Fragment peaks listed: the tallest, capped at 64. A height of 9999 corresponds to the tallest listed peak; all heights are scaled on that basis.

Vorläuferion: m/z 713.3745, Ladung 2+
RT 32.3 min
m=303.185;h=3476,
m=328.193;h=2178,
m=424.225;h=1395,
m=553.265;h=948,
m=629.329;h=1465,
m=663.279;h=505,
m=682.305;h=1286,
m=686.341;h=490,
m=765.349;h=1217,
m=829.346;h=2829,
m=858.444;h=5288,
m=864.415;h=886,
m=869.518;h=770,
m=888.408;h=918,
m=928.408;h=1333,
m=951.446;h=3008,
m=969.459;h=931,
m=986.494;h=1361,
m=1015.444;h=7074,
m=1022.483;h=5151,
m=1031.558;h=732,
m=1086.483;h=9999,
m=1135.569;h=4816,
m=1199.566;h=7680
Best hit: ILIASVM[+15.9949]EEYNK
ID confidence: almost certain, 99%
Mods: oxidation on M7
Calculated mass: 1424.7221 Da
Intensity explained: 72%
Bonds covered: 8 of 11
Observed mass: 1424.734 Da
Order not shown by the fragments: Y10-K12
Fragment ions:
m=303.185;h=3476 [unknown],
m=328.193;h=2178 [unknown],
m=424.225;h=1395 [y3],
m=553.265;h=948 [y4],
m=629.329;h=1465 [unknown],
m=663.279;h=505 [unknown],
m=682.305;h=1286 [y5],
m=686.341;h=490 [unknown],
m=765.349;h=1217 [y6-CH4SO],
m=829.346;h=2829 [y6],
m=858.444;h=5288 [unknown],
m=864.415;h=886 [y7-CH4SO],
m=869.518;h=770 [unknown],
m=888.408;h=918 [unknown],
m=928.408;h=1333 [y7],
m=951.446;h=3008 [y8-CH4SO],
m=969.459;h=931 [unknown],
m=986.494;h=1361 [unknown],
m=1015.444;h=7074 [y8],
m=1022.483;h=5151 [y9-CH4SO],
m=1031.558;h=732 [unknown],
m=1086.483;h=9999 [y9],
m=1135.569;h=4816 [y10-CH4SO],
m=1199.566;h=7680 [y10]

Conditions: The sample comes from Arabidopsis thaliana. Experimental condition: strain: Col-0; time: 2.5 weeks growth; medium: soil, 16 hour photoperiod. Proteolysis: trypsin. Measured on Q Exactive.